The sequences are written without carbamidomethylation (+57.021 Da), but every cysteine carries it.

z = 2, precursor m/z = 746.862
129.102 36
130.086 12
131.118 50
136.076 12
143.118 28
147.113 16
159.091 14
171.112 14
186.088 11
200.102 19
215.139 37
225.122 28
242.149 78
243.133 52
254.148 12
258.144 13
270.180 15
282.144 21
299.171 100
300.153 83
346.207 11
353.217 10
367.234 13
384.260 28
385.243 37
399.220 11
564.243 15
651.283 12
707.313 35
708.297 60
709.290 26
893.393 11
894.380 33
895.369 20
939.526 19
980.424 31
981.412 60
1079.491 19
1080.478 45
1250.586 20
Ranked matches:
* LQGIVSWGSGCAQ(deam)K isolated at M+1	85%
* LQ(deam)GIVSWGSGCAQ(deam)K	5%
A deamidated peptide is hard to tell from a heavier isotope of the unmodified one.
Protein match: Serine protease 1 (PRSS1, P00760)
Peak annotations under the best match: y(1) = 147.113, y(5) = 564.243, y(6) = 651.283, y(7) = 708.297, y(8) = 894.380, y(9) = 981.412, y(10) = 1080.478, y(12) = 1250.586, b(2) = 242.149, b(3) = 299.171, y(1)-H2O = 129.102, y(1)-NH3 = 130.086, y(2)-H2O = 258.144, b(2)-NH3 = 225.122, b(3)-NH3 = 282.144, int GI-CO = 143.118, int GI = 171.112, int QG = 186.088, int GIV = 270.180, imm W = 159.091

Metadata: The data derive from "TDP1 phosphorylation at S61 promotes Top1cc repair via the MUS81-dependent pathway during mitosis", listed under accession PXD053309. Organism of origin: Homo sapiens. Proteins were proteolysed with trypsin. Run on Q Exactive, fragmented with HCD.